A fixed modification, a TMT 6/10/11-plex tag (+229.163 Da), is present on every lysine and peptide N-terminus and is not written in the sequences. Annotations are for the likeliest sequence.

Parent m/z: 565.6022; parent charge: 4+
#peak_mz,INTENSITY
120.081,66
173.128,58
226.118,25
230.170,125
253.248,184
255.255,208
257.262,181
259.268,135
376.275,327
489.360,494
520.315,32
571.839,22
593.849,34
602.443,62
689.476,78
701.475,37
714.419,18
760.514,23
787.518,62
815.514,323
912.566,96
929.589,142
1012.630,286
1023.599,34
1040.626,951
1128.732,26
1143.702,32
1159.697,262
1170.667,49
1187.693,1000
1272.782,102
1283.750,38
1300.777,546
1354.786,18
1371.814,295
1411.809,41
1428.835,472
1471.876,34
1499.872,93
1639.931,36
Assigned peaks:
376.275	y1 +K
489.360	y2 +L
602.443	y3 +I
689.476	y4 +S
760.514	y5 +A
701.475	b2 +KN
815.514	b3 +N
912.566	b4 +P
1040.626	b5 +Q
1187.693	b6 +F
1300.777	b7 +L
1371.814	b8 +A
1428.835	b9 +G
1499.872	b10 +A
1023.599	b5-NH3
1170.667	b6-NH3
1283.750	b7-NH3
1354.786	b8-NH3
1411.809	b9-NH3
1639.931	b12-H2O
787.518	a3
1012.630	a5
1159.697	a6
1272.782	a7
1471.876	a10
226.118	int. PQ
120.081	immonium F
230.170	tag ion
Proposed peptide: KNNPQFLAGAASILK
Posterior probability: 95%
Close rivals: none
Modified residues: only the fixed ones
Monoisotopic mass: 2258.3719 Da
Backbone bonds with an ion: 13 of 14
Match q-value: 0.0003
Organism: Pisum sativum
Precursor neutral mass: 2258.380 Da
Order not shown by the fragments: K1-N2

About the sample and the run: Species sampled: Lathyrus oleraceus subsp. oleraceus. Recorded for this sample: material: seed protein isolate. The protease used was trypsin. Instrument for these spectra: Q Exactive.